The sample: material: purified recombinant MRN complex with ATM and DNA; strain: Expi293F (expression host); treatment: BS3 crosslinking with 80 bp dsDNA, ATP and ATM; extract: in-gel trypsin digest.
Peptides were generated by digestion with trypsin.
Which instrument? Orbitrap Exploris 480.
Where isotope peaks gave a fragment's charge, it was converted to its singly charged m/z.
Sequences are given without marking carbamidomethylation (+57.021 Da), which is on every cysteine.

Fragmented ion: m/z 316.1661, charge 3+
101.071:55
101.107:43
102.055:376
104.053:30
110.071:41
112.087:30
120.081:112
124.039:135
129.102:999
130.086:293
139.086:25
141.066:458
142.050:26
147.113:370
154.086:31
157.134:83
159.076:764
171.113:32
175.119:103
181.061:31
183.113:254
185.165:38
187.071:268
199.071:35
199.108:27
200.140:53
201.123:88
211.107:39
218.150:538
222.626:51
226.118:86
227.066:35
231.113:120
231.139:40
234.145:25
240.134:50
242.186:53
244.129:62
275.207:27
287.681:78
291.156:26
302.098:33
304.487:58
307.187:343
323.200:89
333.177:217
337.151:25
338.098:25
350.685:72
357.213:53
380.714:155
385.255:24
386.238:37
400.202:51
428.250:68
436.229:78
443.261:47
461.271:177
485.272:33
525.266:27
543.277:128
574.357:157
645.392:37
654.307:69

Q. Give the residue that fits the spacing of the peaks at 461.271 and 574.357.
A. The gap comes to 113.086. The residue that fits is leucine or isoleucine (L/I), residue mass 113.084.

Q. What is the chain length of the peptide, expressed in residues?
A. 9 residues long.

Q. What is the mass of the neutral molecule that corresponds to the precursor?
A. By the relation M = (m/z − 1.00728) × 3, M is 945.476 Da.

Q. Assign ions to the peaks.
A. 147.11 y1, 218.15 y2, 333.18 y3, 461.27 y4, 231.14 y4^2+, 574.36 y5, 287.68 y5^2+, 645.39 y6, 323.20 y6^2+, 380.71 y7^2+, 187.07 b2, 302.10 b3, 129.10 y1-H2O, 130.09 y1-NH3, 200.14 y2-H2O, 201.12 y2-NH3, 443.26 y4-H2O, 222.63 y4-NH3^2+, 436.23 y8-H2O^2+, 159.08 a2, 242.19 LK internal, 244.13 KD internal, 357.21 LKD internal, 428.25 N(deam)ALK internal, 101.11 imm. K, 102.06 imm. E

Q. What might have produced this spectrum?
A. GEN(deam)ALKDAK, 0.99

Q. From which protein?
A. Keratin, type II cytoskeletal 1 (KRT1, P04264), residues 433 to 441.